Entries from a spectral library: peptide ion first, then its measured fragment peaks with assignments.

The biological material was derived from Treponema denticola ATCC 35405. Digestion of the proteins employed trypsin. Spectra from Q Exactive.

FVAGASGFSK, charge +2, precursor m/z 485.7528
(120.0809, 1.00) [imm F]
(127.0865, 0.05)
(129.0657, 0.05) [int(AG)]
(129.1022, 0.41) [y1-H2O+]
(130.0862, 0.20) [y1-NH3+]
(136.0755, 0.15)
(141.1019, 0.04)
(143.1174, 0.04) [int(VA-CO)]
(145.0610, 0.07) [int(SG)]
(147.1127, 0.33) [y1+]
(152.0337, 0.04)
(155.0815, 0.05)
(155.1177, 0.08)
(169.0611, 0.06)
(171.1130, 0.06) [int(VA)]
(173.0557, 0.13)
(173.0917, 0.04)
(183.1129, 0.10)
(183.1491, 0.26)
(186.0868, 0.08)
(187.1073, 0.04)
(200.1391, 0.14)
(201.0866, 0.03)
(207.1122, 0.03) [int(FS-CO)]
(209.0919, 0.03)
(209.1282, 0.03)
(211.1440, 0.15)
(216.1344, 0.04) [y2-H2O+]
(218.1501, 0.14)
(219.1491, 0.45) [a2+]
(226.1193, 0.06)
(228.1339, 0.03) [int(VAG)]
(233.1281, 0.08)
(234.1453, 0.12) [y2+]
(235.1066, 0.03) [int(FS)]
(235.1444, 0.06)
(240.1342, 0.09)
(241.1180, 0.07)
(247.1439, 0.08) [b2+]
(255.1084, 0.05)
(258.1443, 0.25)
(260.1962, 0.03)
(261.1230, 0.07)
(263.1391, 0.04) [y5++]
(276.1554, 0.19)
(292.1286, 0.03) [int(SGF)]
(318.1441, 0.05)
(327.1301, 0.04)
(340.1867, 0.10)
(344.1556, 0.04)
(360.1904, 0.06)
(370.7025, 0.05)
(381.2133, 0.17) [y3+]
(389.2383, 0.07)
(426.1972, 0.04)
(438.2351, 0.04) [y4+]
(463.2303, 0.04)
(480.2804, 0.05)
(500.3093, 0.06)
(525.2650, 0.07) [y5+]
(596.3117, 0.04)
(643.3431, 0.09)
(653.3208, 0.07) [y7+]
(724.3638, 0.15) [y8+]
Confidence: 0.99

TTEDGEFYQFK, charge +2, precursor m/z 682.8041
(120.0809, 0.62) [imm F]
(129.1023, 0.54) [y1-H2O+]
(130.0863, 1.00) [y1-NH3+]
(136.0757, 0.45) [imm Y]
(140.0708, 0.07)
(141.0658, 0.14)
(147.1129, 0.29) [y1+]
(157.0973, 0.29)
(157.1336, 0.11)
(159.0765, 0.14) [int(GE-CO)]
(159.0916, 0.06)
(171.1130, 0.08)
(173.1286, 0.46)
(175.1072, 0.53) [a2+]
(175.1198, 0.10)
(181.0966, 0.07)
(185.0921, 0.50) [b2-H2O+]
(185.1278, 0.07)
(187.0714, 0.26) [int(GE)]
(187.1444, 0.08)
(197.1283, 0.09)
(199.1081, 0.07)
(201.0872, 0.06)
(201.1236, 0.18)
(203.1027, 0.39) [b2+]
(213.0873, 0.08)
(215.1389, 0.10)
(226.1185, 0.16)
(227.0666, 0.08)
(227.1020, 0.08)
(230.1502, 0.08)
(231.0932, 0.06)
(242.1132, 0.06)
(249.1232, 0.29) [int(EF-CO)]
(258.1458, 0.07)
(261.1562, 0.06)
(277.1182, 0.33) [int(EF)]
(283.1445, 0.11) [int(FY-CO)]
(292.1290, 0.18) [int(YQ)]
(294.1481, 0.13)
(294.1813, 0.35) [y2+]
(302.0980, 0.19) [int(EDG)]
(311.1384, 0.09) [int(FY)]
(334.1398, 0.13) [int(GEF)]
(385.1353, 0.07)
(404.2289, 0.18) [y3-H2O+]
(405.2132, 0.27) [y3-NH3+]
(413.1296, 0.13)
(422.2402, 0.13) [y3+]
(426.2721, 0.18)
(439.1977, 0.10) [int(FYQ)]
(449.1669, 0.09) [int(DGEF)]
(490.2695, 0.23)
(560.1974, 0.07)
(585.3040, 0.20) [y4+]
(603.3475, 0.09)
(716.4321, 0.08)
(730.3358, 0.23)
(732.3698, 0.18) [y5+]
(817.4774, 0.10)
(914.5306, 0.24)
(918.4363, 0.11) [y7+]
(1033.4628, 0.11) [y8+]
(1102.6064, 0.06)
Confidence: 0.99

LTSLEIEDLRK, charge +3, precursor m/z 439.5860
(120.0809, 0.36)
(125.1073, 0.08)
(128.1066, 0.04)
(129.1023, 0.39) [y1-H2O+]
(130.0863, 0.23) [y1-NH3+]
(136.0757, 0.10)
(142.1228, 0.33)
(143.0815, 0.05)
(143.1177, 0.05)
(147.1129, 0.28) [y1+]
(152.1072, 0.17)
(155.1175, 0.10)
(157.1335, 0.04)
(161.0920, 0.12) [int(TS-CO)]
(169.1338, 0.09)
(171.0768, 0.07) [int(TS-H2O)]
(173.1286, 1.00) [int(SL-CO)]
(175.1190, 0.16)
(181.0608, 0.06)
(183.1126, 0.06) [int(SL-H2O)]
(187.1442, 0.34) [a2+]
(189.0871, 0.13) [int(TS)]
(197.1286, 0.19) [b2-H2O+]
(201.1234, 0.39) [int(SL)]
(215.1390, 0.40) [b2+]
(218.1499, 0.05)
(225.1237, 0.05) [int(LE-H2O)]
(238.1543, 0.06)
(240.1346, 0.05)
(243.1343, 0.20) [int(LE)]
(253.1660, 0.07)
(258.1448, 0.04)
(262.1178, 0.09)
(266.1480, 0.08)
(269.1320, 0.11)
(270.1919, 0.05) [int(LR)]
(284.1606, 0.22) [b3-H2O+]
(288.2029, 0.46)
(294.1444, 0.05)
(302.1713, 0.04) [b3+]
(303.2129, 0.08) [y2+]
(312.1554, 0.06) [int(SLE-H2O)]
(330.1656, 0.14) [int(SLE)]
(358.1604, 0.06) [int(IED)]
(399.2725, 0.05) [y3-NH3+]
(403.2270, 0.08)
(416.2980, 0.81) [y3+]
(431.2137, 0.05) [int(TSLE)]
(442.7462, 0.13) [y7-H2O++]
(444.2263, 0.05)
(514.2652, 0.05) [int(EDLR)]
(531.3254, 0.23) [y4+]
(532.2641, 0.11)
(547.2712, 0.06)
(642.3586, 0.06) [y5-H2O+]
(645.3577, 0.16)
(660.3672, 0.47) [y5+]
(756.3921, 0.09)
(773.4508, 0.48) [y6+]
(774.4098, 0.15)
(884.4813, 0.12) [y7-H2O+]
(887.4795, 0.05)
(902.4937, 0.40) [y7+]
(1015.5789, 0.09) [y8+]
Confidence: 0.99

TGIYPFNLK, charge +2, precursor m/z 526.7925
(120.0808, 0.46) [imm F]
(129.1022, 0.40) [y1-H2O+]
(130.0652, 0.10)
(130.0862, 0.13) [y1-NH3+]
(131.0814, 0.21) [a2+]
(132.0804, 0.08)
(136.0756, 1.00) [imm Y]
(143.1178, 0.11)
(147.1128, 0.24) [y1+]
(157.1337, 0.05)
(159.0766, 0.37) [b2+]
(159.0918, 0.20)
(170.0600, 0.10)
(173.1288, 0.04)
(175.1190, 0.15)
(176.1067, 0.07)
(187.1444, 0.04)
(200.1394, 0.16) [int(NL-CO)]
(201.1235, 0.05)
(215.1395, 0.04)
(217.1334, 0.21) [int(PF-CO)]
(221.1276, 0.06)
(223.1078, 0.16)
(227.1380, 0.06)
(228.1333, 0.06) [int(NL)]
(233.1281, 0.09) [int(YP-CO)]
(233.1647, 0.05)
(237.1234, 0.04)
(240.1344, 0.05)
(244.1660, 0.05) [a3+]
(245.1283, 0.25) [int(PF)]
(249.1597, 0.16) [int(IY-CO)]
(254.1490, 0.05) [b3-H2O+]
(255.1494, 0.06)
(260.1968, 0.12) [y2+]
(261.1229, 0.10) [int(YP)]
(262.1180, 0.16) [int(FN)]
(265.1183, 0.05)
(267.1091, 0.04)
(272.1576, 0.19) [b3+]
(277.1549, 0.04) [int(IY)]
(309.6836, 0.13) [y5++]
(357.2134, 0.15) [y3-NH3+]
(359.1712, 0.90) [int(PFN)]
(374.2395, 0.32) [y3+]
(390.1779, 0.07)
(408.1918, 0.04) [int(YPF)]
(413.2244, 0.07)
(444.2608, 0.17)
(472.2561, 0.21) [int(PFNL)]
(490.2677, 0.05)
(504.2833, 0.05) [y4-NH3+]
(505.2045, 0.08)
(521.3074, 0.17) [y4+]
(522.2351, 0.10) [int(YPFN)]
(600.3514, 0.04)
(601.3368, 0.08) [y5-NH3+]
(607.3233, 0.13)
(618.3613, 0.80) [y5+]
(635.3188, 0.06)
(639.3202, 0.08)
(763.4155, 0.05)
(764.4029, 0.05) [y6-NH3+]
(781.4226, 0.31) [y6+]
Confidence: 0.99

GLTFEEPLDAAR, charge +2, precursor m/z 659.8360
(120.0809, 0.36) [imm F]
(129.1022, 0.09)
(130.0864, 0.03)
(136.0757, 0.09)
(141.0661, 0.03)
(143.1180, 0.43) [a2+]
(147.1128, 0.04)
(158.0927, 0.05) [y1-NH3+]
(171.1129, 0.27) [b2+]
(173.1285, 0.06)
(175.1191, 0.26) [y1+]
(176.1068, 0.03)
(177.1025, 0.03)
(183.1492, 0.06) [int(PL-CO)]
(186.0908, 0.02)
(187.0709, 0.03) [int(DA)]
(197.1289, 0.03) [int(LT-H2O)]
(199.1441, 0.03)
(201.1232, 0.03)
(203.1177, 0.07)
(209.0918, 0.02)
(211.1442, 0.04) [int(PL)]
(215.1385, 0.03) [int(LT)]
(221.1285, 0.48) [int(TF-CO)]
(226.1552, 0.04)
(227.1390, 0.06)
(229.1330, 0.03)
(231.1153, 0.05)
(241.0824, 0.04) [int(EE-H2O)]
(246.1561, 0.05) [y2+]
(249.1233, 0.28) [int(TF)]
(251.1019, 0.03)
(254.1499, 0.28) [b3-H2O+]
(258.1089, 0.02) [int(DAA)]
(259.0906, 0.05) [int(EE)]
(272.1604, 0.17) [b3+]
(277.1182, 0.13) [int(FE)]
(300.1649, 0.03) [y3-NH3+]
(317.1930, 0.54) [y3+]
(321.6823, 0.06) [y6++]
(326.1707, 0.13) [int(PLD)]
(360.1555, 0.04) [int(TFE-H2O)]
(365.1826, 0.04)
(373.2234, 0.11)
(378.1668, 0.05) [int(TFE)]
(383.1919, 0.03)
(397.2104, 0.06) [int(PLDA)]
(401.2181, 0.03) [b4-H2O+]
(406.1606, 0.02) [int(FEE)]
(415.1897, 0.03) [y4-NH3+]
(432.2212, 0.09) [y4+]
(437.2033, 0.03)
(468.2448, 0.03) [int(PLDAA)]
(508.2411, 0.03)
(545.3030, 0.05) [y5+]
(624.3463, 0.03) [y6-H2O+]
(625.3332, 0.08) [y6-NH3+]
(642.3572, 1.00) [y6+]
(753.3888, 0.10) [y7-H2O+]
(771.3993, 0.37) [y7+]
(882.4310, 0.11) [y8-H2O+]
(900.4419, 0.44) [y8+]
(1047.5107, 0.22) [y9+]
(1148.5585, 0.08) [y10+]
Confidence: 0.99